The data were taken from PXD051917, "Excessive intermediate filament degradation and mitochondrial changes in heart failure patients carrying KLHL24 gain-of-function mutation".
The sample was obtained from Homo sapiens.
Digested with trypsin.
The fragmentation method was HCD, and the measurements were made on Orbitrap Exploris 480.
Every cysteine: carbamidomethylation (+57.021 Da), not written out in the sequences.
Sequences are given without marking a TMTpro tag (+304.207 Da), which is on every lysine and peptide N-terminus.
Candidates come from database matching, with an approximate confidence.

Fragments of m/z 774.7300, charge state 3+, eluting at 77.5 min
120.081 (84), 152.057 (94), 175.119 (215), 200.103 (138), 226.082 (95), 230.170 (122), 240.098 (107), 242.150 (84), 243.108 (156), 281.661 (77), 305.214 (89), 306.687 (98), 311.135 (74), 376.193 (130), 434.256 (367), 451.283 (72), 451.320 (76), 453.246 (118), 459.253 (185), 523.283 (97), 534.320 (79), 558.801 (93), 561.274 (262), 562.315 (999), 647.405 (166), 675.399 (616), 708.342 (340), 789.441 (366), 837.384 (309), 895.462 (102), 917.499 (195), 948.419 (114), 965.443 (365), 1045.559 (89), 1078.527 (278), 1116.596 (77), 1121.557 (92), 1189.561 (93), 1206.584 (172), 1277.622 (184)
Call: EQINQQAQLQEFGQSNR, 0.99
Chemical formula: C91[13C]7H157N29[15N]2O34
Theoretical neutral mass: 2321.1685 Da
Precursor mass error: -0.1 ppm
Source protein: Ubiquitin carboxyl-terminal hydrolase 34 (USP34, Q70CQ2)
Position in protein: 1251-1267
Taxon: Homo sapiens
Precursor neutral mass: 2321.168 Da
Annotation: imm. F 120.08 | y1 175.12 | int QA 200.10 | int QI 242.15 | int NQ 243.11 | whole tag 305.21 | y3 376.19 | b1 434.26 | a2 534.32 | y5 561.27 | b2 562.32 | a3 647.41 | b3 675.40 | y6 708.34 | b4 789.44 | y7 837.38 | b5 917.50 | y8-NH3 948.42 | y8 965.44 | b6 1045.56 | y9 1078.53 | b7 1116.60 | y10-NH3 1189.56 | y10 1206.58 | y11 1277.62